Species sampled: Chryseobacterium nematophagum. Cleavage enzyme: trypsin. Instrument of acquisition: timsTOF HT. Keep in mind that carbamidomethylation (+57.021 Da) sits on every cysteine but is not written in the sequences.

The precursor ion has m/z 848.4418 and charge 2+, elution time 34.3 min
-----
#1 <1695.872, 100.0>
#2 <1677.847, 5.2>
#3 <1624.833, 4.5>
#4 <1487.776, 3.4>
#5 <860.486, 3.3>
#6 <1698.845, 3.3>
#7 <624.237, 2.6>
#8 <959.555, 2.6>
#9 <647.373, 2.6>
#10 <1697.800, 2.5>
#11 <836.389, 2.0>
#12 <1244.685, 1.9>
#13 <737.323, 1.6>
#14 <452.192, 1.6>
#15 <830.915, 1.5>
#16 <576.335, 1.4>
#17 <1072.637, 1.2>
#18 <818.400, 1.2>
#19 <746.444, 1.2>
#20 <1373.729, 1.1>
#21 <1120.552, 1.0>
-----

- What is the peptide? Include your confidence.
  AHNEGDIVNVASTAGLK
How sure: 99%

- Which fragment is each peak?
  {"precursor": 1695.87, "y16": 1624.83, "y15": 1487.78, "y9": 860.49, "b6": 624.24, "y10": 959.56, "y7": 647.37, "b8": 836.39, "y13": 1244.69, "b7": 737.32, "b4": 452.19, "y6": 576.34, "y11": 1072.64, "y8": 746.44, "y14": 1373.73, "b11": 1120.55}

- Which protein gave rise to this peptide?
  3-ketoacyl-ACP reductase (D1632_14825, A0A3M7L9Z1), residues 130 to 146.

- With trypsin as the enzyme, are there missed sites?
  No site was missed.